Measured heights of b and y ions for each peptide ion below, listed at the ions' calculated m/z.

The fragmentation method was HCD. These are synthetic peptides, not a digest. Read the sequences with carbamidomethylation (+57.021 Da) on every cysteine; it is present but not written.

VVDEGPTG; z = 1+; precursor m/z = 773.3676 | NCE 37
177.087 9 y2
199.144 13 b2
274.140 100 y3
314.171 29 b3
331.161 50 y4
443.214 5 b4
460.204 5 y5
500.235 5 b5
575.231 8 y6
698.336 4 b7

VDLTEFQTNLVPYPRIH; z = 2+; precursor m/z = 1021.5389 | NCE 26
156.077 6 y1
328.187 1 b3
429.234 2 b4
522.315 21 y4
558.277 4 b5
685.378 4 y5
705.345 4 b6
742.904 2 y12++
782.431 100 y6
807.425 2 y13++
833.404 4 b7
857.949 4 y14++
881.499 18 y7
914.491 7 y15++
934.452 2 b8
994.583 5 y8
1048.495 4 b9
1108.626 7 y9
1161.579 12 b10
1209.674 10 y10
1260.647 9 b11
1337.732 6 y11
1484.801 5 y12
1613.844 1 y13
1887.001 1 b16

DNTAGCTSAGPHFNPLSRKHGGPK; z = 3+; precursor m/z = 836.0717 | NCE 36
147.113 5 y1
230.077 100 b2
244.166 15 y2
301.187 15 y3
331.125 49 b3
358.208 47 y4
402.162 4 b4
459.183 8 b5
495.267 30 y5
538.820 8 y10++
595.841 5 y11++
619.214 2 b6
623.362 7 y6
669.375 5 y12++
737.905 6 y13++
779.464 2 y7
786.431 19 y14++
814.942 28 y15++
850.461 16 y16++
866.495 6 y8
893.977 20 y17++
944.500 18 y18++
1024.516 9 y19++
1053.026 27 y20++
1076.632 23 y10
1088.545 8 y21++
1139.069 3 y22++
1190.675 14 y11
1337.744 6 y12

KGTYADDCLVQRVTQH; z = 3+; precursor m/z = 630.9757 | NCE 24
156.077 83 y1
186.124 7 b2
284.135 6 y2
287.171 4 b3
384.709 3 y6++
385.183 9 y3
434.243 4 y7++
450.235 3 b4
456.182 3 b8++
484.251 2 y4
490.785 2 y8++
521.272 3 b5
562.258 2 b10++
570.801 29 y9++
628.314 17 y10++
636.299 9 b6
640.353 5 y5
685.828 9 y11++
704.338 6 b12++
721.346 16 y12++
751.326 13 b7
753.872 12 b13++
768.411 14 y6
802.878 14 y13++
804.396 19 b14++
853.402 14 y14++
867.480 9 y7
868.425 100 b15++
881.912 72 y15++
911.356 8 b8
980.564 3 y8
1024.440 7 b9

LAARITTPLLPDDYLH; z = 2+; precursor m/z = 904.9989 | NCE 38
156.077 100 y1
185.128 3 b2
269.161 16 y2
412.267 6 b4
412.753 2 b8++
432.224 3 y3
525.351 1 b5
547.251 4 y4
626.398 2 b6
727.446 7 b7
759.331 8 y6
937.583 19 b9
1050.667 24 b10
1082.552 1 y9
1262.747 12 b12
1377.774 35 b13
1540.837 4 b14
1653.921 2 b15

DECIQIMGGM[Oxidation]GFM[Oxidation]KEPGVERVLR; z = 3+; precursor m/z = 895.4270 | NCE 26
175.119 10 y1
245.077 10 b2
405.107 83 b3
463.283 50 y8++
518.192 27 b4
527.804 10 y9++
591.851 7 y10++
646.250 27 b5
759.334 20 b6
869.442 17 y15++
897.953 53 y16++
963.473 100 y17++
1020.015 53 y18++
1084.045 67 y19++
1140.587 17 y20++
1220.602 7 y21++

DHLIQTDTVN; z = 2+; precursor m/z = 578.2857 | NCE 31
133.061 100 y1
232.129 16 y2
253.093 15 b2
304.164 4 b5++
354.687 3 b6++
366.177 31 b3
462.725 22 b8++
479.261 32 b4
512.259 3 b9++
520.772 5 y9++
607.320 27 b5
708.367 12 b6
823.394 23 b7
924.442 37 b8
1023.511 13 b9

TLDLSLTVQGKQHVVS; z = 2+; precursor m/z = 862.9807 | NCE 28
215.139 20 b2
330.166 76 b3
441.246 9 y4
443.250 9 b4
530.282 20 b5
569.304 4 y5
641.859 13 y12++
643.366 7 b6
697.399 47 y6
698.401 11 y13++
711.391 100 b13++
744.414 9 b7
754.421 33 y7
755.915 20 y14++
760.925 100 b14++
810.459 49 b15++
882.479 22 y8
981.548 24 y9
1082.595 47 y10
1195.679 20 y11
1282.711 29 y12
1284.716 13 b12

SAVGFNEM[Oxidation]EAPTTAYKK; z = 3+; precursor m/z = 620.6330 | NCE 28
147.113 4 y1
159.076 35 b2
258.145 9 b3
275.208 4 y2
404.732 13 y7++
438.271 7 y3
578.289 4 y10++
610.356 4 y5
642.811 4 y11++
699.832 22 y12++
773.366 17 y13++
801.877 100 y14++
808.456 48 y7
851.411 65 y15++
879.493 9 y8
1008.536 7 y9
1155.571 4 y10

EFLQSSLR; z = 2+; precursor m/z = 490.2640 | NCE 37
175.119 32 y1
277.118 22 b2
288.203 6 y2
375.235 18 y3
462.267 100 y4
590.326 93 y5
703.410 70 y6
850.478 5 y7

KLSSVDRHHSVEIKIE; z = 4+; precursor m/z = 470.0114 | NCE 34
148.060 100 y1
242.186 27 b2
261.145 29 y2
354.193 2 b9+++
383.204 17 b10+++
389.239 27 y3
416.227 5 b11+++
416.567 5 y10+++
459.241 7 b12+++
462.257 24 b8++
477.766 7 y8++
487.932 5 y12+++
496.935 5 b13+++
515.319 5 b5
516.943 2 y13+++
530.786 15 b9++
545.953 32 y14+++
546.296 32 y9++
574.302 12 b10++
583.648 27 y15+++
623.836 5 b11++
631.366 22 y5
681.860 5 y11++
688.357 37 b12++
730.435 7 y6
731.394 10 y12++
744.900 20 b13++
774.910 5 y13++
817.467 5 y7
818.426 7 y14++

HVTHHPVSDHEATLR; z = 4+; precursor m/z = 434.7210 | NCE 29
175.119 11 y1
237.135 16 b2
288.203 5 y2
306.654 33 b5++
338.182 6 b3
363.698 13 y6++
375.528 39 y10+++
383.185 16 b10+++
389.251 18 y3
404.714 2 b7++
421.212 24 y7++
426.199 20 b11+++
449.878 6 b12+++
460.288 46 y4
464.728 23 y8++
466.901 4 y12+++
475.241 45 b4
500.583 8 y13+++
505.744 30 b9++
514.262 14 y9++
533.606 10 y14+++
562.788 100 y10++
574.273 8 b10++
589.330 29 y5
612.300 13 b5
631.318 6 y11++
726.389 6 y6
841.416 2 y7
928.448 13 y8
1010.480 2 b9
1027.517 4 y9

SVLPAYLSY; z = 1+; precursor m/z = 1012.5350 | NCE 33
182.081 4 y1
187.108 47 b2
269.113 38 y2
300.192 42 b3
382.197 9 y3
397.245 19 b4
468.282 26 b5
545.261 15 y4
631.345 45 b6
713.350 100 y6
744.429 12 b7
826.435 19 y7